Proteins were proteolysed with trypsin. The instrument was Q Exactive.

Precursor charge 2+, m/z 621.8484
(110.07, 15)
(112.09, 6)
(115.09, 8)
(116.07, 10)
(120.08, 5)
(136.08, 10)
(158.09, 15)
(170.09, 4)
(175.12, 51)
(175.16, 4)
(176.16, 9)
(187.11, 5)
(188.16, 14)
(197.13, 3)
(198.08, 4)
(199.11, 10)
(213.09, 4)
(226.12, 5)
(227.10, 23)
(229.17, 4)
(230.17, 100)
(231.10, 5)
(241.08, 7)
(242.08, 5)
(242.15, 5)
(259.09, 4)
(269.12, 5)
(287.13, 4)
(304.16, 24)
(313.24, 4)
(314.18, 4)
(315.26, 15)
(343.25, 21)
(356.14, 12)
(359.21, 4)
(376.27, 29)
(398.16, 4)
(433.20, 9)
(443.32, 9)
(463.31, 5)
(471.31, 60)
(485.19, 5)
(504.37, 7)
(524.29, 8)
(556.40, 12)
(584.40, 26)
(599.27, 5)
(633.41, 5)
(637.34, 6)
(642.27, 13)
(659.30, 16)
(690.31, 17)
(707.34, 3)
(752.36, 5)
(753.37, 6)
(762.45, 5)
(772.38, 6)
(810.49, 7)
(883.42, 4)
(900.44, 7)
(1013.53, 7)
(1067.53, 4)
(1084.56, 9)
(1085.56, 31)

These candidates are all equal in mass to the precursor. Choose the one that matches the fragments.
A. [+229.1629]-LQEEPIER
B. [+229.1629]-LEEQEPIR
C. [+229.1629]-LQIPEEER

C ([+229.1629]-LQIPEEER).

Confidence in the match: very high, 99%
Annotated peaks: imm(R-NH3) (112.09); y1-NH3 (158.09); y1 (175.12); tag ion (230.17); y2-NH3 (287.13); y2 (304.16); a1 (315.26); b1 (343.25); PEE internal (356.14); y3 (433.20); a2 (443.32); b2 (471.31); PEEE internal (485.19); a3 (556.40); b3 (584.40); y5-NH3 (642.27); y5 (659.30); y6 (772.38); b5 (810.49); y7-NH3 (883.42); y7 (900.44)